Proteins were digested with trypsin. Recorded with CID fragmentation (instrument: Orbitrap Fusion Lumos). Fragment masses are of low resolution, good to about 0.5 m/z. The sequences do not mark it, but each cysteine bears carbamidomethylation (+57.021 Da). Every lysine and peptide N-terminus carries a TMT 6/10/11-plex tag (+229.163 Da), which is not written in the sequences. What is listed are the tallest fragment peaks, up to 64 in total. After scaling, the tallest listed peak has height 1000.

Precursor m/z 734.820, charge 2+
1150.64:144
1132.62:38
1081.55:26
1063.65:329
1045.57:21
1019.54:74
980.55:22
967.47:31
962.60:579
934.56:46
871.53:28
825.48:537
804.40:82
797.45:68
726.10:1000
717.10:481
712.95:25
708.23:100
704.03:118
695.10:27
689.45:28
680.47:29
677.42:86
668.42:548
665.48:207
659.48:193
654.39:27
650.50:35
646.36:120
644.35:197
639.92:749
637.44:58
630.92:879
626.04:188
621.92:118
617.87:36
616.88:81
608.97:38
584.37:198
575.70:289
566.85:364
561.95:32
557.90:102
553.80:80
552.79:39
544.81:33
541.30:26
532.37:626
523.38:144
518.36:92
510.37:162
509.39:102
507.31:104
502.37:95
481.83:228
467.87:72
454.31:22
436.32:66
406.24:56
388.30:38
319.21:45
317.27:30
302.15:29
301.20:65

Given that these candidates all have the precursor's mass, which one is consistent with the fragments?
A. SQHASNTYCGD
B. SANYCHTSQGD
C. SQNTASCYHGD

B - SANYCHTSQGD.

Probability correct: 99%
Ions assigned: 301.20 [y3-18] | 317.27 [b1] | 319.21 [y3] | 406.24 [y4] | 481.83 [b6^2] | 502.37 [b3] | 507.31 [y5] | 532.37 [b7^2 or y9-18^2] | 541.30 [y9^2] | 637.44 [a4] | 639.92 [b9^2] | 644.35 [y6] | 665.48 [b4] | 668.42 [b10^2] | 726.10 [prec-18^2] | 797.45 [a5] | 804.40 [y7] | 825.48 [b5] | 934.56 [a6] | 962.60 [b6] | 967.47 [y8] | 1045.57 [b7-18] | 1063.65 [b7] | 1081.55 [y9] | 1132.62 [b8-18] | 1150.64 [b8]